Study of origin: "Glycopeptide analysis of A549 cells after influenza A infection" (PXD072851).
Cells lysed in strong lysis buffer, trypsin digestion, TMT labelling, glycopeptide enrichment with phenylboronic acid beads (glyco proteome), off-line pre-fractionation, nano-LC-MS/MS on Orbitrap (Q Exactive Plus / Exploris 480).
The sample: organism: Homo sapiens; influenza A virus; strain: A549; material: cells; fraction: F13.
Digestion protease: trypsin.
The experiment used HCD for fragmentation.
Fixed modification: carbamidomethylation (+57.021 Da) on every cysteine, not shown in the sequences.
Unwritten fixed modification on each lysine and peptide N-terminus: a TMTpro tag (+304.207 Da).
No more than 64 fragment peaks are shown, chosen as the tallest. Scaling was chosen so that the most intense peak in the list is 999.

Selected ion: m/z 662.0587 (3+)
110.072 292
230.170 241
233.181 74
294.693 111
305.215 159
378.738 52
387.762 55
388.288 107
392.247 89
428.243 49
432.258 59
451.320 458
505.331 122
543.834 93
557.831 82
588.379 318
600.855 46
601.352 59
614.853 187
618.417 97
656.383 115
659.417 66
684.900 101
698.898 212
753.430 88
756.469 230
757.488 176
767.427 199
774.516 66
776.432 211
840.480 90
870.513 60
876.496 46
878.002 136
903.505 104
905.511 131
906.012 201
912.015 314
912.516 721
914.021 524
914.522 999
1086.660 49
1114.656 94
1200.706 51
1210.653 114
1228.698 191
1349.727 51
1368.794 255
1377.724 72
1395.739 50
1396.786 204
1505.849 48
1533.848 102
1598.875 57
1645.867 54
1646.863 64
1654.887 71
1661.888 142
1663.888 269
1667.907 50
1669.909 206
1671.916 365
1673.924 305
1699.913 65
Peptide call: SLIRPNENPAHK
Match confidence: 0.75
Runners-up: SIIRPNENPAHK, probability 0.25
Neutral mass: 1983.154 Da
Assigned peaks, assuming the first: 451.32 (y1) | 588.38 (y2) | 110.07 (immonium H) | 1368.79 (a10) | 756.47 (y4) | 698.90 (b10^2) | 1396.79 (b10) | 767.43 (b11^2) | 1228.70 (b8) | 614.85 (b8^2) | 757.49 (b4-17) | 305.22 (cleaved tag) | 505.33 (b2) | 656.38 (p-17^3) | 1210.65 (y8) | 294.69 (y2^2) | 1533.85 (b11) | 618.42 (b3) | 1114.66 (b7) | 392.25 (b1) | 557.83 (b7^2) | 774.52 (b4) | 659.42 (y3) | 870.51 (y5) | 387.76 (b4^2) | 378.74 (y4^2) | 1200.71 (a8) | 1349.73 (y9-17) | 1086.66 (a7) | 1505.85 (a11)